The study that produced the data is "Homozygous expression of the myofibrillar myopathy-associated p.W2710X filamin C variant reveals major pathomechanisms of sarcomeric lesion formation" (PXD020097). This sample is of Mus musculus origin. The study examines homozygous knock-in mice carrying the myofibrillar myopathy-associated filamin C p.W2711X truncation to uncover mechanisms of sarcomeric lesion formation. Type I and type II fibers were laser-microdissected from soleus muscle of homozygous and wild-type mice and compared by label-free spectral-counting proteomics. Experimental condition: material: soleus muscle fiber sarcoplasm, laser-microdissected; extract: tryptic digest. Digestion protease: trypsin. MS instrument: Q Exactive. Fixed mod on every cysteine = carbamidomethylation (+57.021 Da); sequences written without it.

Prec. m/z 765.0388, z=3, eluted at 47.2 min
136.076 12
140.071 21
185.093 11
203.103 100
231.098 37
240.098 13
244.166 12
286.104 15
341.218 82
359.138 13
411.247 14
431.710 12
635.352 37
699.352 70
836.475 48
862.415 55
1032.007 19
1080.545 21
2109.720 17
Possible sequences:
1. TEGGTTVTVKDDQVYPM(ox)NPPK (high)
Modifications: oxidation on M17; Chemical formula: C98H157N25O36S; Precursor mass error: +0.1 ppm; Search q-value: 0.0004; Source protein: Myosin-1 (Myh1, Q5SX40); Protein positions: 64-84; Observed mass: 2292.095 Da; Stretches of unproven order: T1-E2, G3-V14, P16-N18, P20-K21
What each peak is:
136.076	Imm-Y
203.103	a2
231.098	b2
244.166	y2
341.218	y3
359.138	internal PM(ox)N
431.710	y7²⁺
635.352	y6-CH4SO
699.352	y6
862.415	y7
1032.007	y19²⁺